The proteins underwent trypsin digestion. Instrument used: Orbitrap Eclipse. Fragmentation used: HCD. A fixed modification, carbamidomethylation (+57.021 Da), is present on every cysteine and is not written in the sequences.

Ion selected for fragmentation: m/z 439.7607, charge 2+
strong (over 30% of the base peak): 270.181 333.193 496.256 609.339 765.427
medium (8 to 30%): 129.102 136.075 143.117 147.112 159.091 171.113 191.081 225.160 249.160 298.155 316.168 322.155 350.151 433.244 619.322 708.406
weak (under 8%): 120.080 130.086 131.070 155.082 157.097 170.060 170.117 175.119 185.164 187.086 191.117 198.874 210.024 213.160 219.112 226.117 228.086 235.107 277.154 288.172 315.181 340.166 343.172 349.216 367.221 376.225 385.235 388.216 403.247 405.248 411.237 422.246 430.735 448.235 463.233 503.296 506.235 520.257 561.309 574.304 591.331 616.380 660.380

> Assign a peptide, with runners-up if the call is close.
LGVLYWK
Certainty: near certain, 99%

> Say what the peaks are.
129.102,y1-H2O+
130.086,y1-NH3+
136.075,immonium Y
143.117,a2+
147.112,y1+
157.097,internal GV
159.091,immonium W
171.113,b2+
185.164,internal VL-CO
213.160,internal VL
249.160,internal LY-CO
270.181,b3+
277.154,internal LY
315.181,y2-H2O+
316.168,y2-NH3+
322.155,internal YW-CO
333.193,y2+
350.151,internal YW
376.225,internal VLY
433.244,internal GVLY
463.233,internal LYW
496.256,y3+
591.331,y4-H2O+
609.339,y4+
708.406,y5+
765.427,y6+

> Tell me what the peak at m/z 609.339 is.
Ion y4+ is the peak at m/z 609.339: the last 4 residues (LYWK), charge 1+.

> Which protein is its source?
Acireductone dioxygenase (ADI1, Q9BV57), residues 34 to 40.

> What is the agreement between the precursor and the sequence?
Calculated m/z: 439.7604; error: +0.8 ppm.